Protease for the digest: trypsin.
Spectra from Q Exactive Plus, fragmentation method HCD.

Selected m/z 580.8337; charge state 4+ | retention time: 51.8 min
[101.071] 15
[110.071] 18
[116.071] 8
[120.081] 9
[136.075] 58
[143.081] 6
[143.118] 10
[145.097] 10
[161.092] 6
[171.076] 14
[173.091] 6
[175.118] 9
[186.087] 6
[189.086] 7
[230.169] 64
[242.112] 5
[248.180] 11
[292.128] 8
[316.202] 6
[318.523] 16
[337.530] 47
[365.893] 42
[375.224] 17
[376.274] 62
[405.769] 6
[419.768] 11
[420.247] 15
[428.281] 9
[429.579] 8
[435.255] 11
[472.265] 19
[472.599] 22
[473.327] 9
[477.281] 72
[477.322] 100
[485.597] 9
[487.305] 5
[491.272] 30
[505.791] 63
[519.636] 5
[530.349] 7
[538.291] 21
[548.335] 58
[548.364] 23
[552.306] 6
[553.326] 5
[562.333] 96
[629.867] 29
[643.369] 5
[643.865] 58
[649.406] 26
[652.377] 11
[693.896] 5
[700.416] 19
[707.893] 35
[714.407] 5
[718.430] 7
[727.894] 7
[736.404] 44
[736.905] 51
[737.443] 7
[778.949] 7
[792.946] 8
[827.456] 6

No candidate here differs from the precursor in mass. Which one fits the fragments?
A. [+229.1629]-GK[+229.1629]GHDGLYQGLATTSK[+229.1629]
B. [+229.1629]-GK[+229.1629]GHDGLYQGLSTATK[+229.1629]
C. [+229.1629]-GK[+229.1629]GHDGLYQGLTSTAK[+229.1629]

Candidate B: [+229.1629]-GK[+229.1629]GHDGLYQGLSTATK[+229.1629].

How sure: high, 99%
Annotation:
  101.071 Imm-Q
  110.071 Imm-H
  136.075 Imm-Y
  145.097 internal TA-28
  161.092 internal ST-28
  171.076 internal ST-18
  173.091 internal TA
  186.087 internal QG
  189.086 internal ST
  230.169 tag ion
  292.128 internal YQ
  316.202 y4-18^2
  318.523 b5^3
  337.530 b6^3
  375.224 b7^3
  376.274 y1
  419.768 b4^2
  429.579 b8^3
  472.265 b9^3
  472.599 b9^3 13C
  477.281 b5^2
  477.322 y2
  491.272 b10^3
  505.791 b6^2
  530.349 y3-18
  548.364 y3
  553.326 b7-18^2
  562.333 b7^2
  643.865 b8^2
  649.406 y4
  707.893 b9^2
  718.430 y5-18
  727.894 b10-17^2
  736.404 b10^2
  736.905 b10^2 13C
  792.946 b11^2
  827.456 b12-18^2